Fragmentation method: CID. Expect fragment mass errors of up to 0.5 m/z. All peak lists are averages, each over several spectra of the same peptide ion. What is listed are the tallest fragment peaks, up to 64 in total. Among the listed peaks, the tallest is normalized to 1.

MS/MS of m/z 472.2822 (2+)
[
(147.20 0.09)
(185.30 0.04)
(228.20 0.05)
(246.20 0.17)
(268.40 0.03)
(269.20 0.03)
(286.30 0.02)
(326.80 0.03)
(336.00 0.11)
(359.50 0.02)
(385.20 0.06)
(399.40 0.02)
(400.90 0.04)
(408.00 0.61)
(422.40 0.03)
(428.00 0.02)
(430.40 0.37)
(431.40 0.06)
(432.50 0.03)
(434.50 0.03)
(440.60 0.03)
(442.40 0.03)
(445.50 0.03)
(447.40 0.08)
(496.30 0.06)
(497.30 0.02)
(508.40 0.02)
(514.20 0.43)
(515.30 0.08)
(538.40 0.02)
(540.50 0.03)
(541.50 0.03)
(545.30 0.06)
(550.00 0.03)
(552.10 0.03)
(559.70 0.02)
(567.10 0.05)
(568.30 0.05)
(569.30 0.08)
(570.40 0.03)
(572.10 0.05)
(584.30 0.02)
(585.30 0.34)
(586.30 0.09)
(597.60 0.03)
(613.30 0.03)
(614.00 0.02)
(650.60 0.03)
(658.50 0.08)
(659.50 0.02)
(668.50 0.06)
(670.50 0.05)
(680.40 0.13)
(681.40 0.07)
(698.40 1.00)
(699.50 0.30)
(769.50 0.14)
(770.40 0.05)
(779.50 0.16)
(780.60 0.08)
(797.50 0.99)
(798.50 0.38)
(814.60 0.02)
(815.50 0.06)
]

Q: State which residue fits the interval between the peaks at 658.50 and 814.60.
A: That is a gap of 156.10, so it matches arginine (R) (residue mass 156.10).

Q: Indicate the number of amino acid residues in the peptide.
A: Peptide length = 8 residues.

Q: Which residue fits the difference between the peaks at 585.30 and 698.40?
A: gap=113.10; residue=leucine or isoleucine (L/I); residue mass=113.08

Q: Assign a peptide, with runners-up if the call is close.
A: ERIDAIVK, probability 99%

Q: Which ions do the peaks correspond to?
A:
147.20 → y1
228.20 → y2-H2O
246.20 → y2
269.20 → b2-NH3
286.30 → b2
408.00 → y7^2
430.40 → y4
431.40 → y4 isotope
496.30 → b4-H2O
514.20 → b4
515.30 → b4 isotope
545.30 → y5
568.30 → b5-NH3
585.30 → b5
586.30 → b5 isotope
658.50 → y6
659.50 → y6 isotope
680.40 → b6-H2O
698.40 → b6
699.50 → b6 isotope
769.50 → a7
779.50 → b7-H2O
780.60 → b7-H2O isotope
797.50 → b7
798.50 → b7 isotope
814.60 → y7

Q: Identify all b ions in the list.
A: b2, b4, b5, b6 and b7.

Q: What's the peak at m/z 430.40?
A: At m/z 430.40: y4, corresponding to the last 4 residues (AIVK), charge 1+.

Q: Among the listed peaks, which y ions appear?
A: y1, y2, y4, y5, y6 and y7.

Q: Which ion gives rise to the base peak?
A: The peak at m/z 698.40 is assigned to b6, which represents the first 6 residues (ERIDAI), charge 1+.